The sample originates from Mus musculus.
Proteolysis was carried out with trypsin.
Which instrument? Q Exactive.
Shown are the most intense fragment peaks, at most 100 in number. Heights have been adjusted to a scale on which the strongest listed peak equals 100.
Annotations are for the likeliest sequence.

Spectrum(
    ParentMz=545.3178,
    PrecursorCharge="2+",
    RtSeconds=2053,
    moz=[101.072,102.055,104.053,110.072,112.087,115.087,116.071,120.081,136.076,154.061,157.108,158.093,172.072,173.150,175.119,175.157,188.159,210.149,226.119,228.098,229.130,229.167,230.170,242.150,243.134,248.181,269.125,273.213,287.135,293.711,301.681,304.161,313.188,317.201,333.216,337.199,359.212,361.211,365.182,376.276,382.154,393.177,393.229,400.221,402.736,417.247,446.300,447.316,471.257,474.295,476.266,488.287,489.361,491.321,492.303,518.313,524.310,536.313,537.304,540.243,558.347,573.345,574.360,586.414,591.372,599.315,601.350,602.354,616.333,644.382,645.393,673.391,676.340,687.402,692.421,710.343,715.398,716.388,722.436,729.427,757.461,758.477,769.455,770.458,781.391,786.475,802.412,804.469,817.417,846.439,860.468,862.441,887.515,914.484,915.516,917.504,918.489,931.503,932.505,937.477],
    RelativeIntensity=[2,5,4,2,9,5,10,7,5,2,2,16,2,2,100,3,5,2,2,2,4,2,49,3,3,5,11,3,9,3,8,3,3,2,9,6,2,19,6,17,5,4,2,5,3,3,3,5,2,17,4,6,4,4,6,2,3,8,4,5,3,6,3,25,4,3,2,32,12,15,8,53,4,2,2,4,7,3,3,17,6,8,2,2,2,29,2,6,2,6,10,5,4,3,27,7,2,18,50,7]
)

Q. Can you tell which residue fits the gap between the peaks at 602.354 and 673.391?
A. A gap of 71.037 fits alanine (A), residue mass 71.037.

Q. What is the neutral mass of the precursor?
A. Result 1088.621 Da; calc: (m/z − 1.00728) × 2.

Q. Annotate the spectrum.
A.
175.119: y1 +R
304.161: y2 +E
417.247: y3 +L
488.287: y4 +A
729.427: y6 +LQ
361.211: b1 +[TMT6plex]-M
474.295: b2 +L
602.354: b3 +Q
673.391: b4 +A
786.475: b5 +L
915.516: b6 +E
157.108: y1-H2O
158.093: y1-NH3
287.135: y2-NH3
400.221: y3-NH3
471.257: y4-NH3
599.315: y5-NH3
769.455: b5-NH3
333.216: a1
446.300: a2
574.360: a3
645.393: a4
758.477: a5
536.313: precursor-H2O²⁺
242.150: LQ internal
243.134: LE internal
313.188: LQA internal
101.072: imm(Q)
102.055: imm(E)
104.053: imm(M)
112.087: imm(R-NH3)
230.170: whole tag

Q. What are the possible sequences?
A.
- [TMT6plex]-MLQALER, probability 99%

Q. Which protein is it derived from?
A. Protein SCAI (Scai, Q8C8N2), residues 300 to 306.

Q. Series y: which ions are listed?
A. y1, y2, y3, y4 and y6.

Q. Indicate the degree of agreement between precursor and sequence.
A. Theoretical m/z = 545.3180, thus error = -0.4 ppm.

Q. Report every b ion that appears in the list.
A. b1, b2, b3, b4, b5 and b6.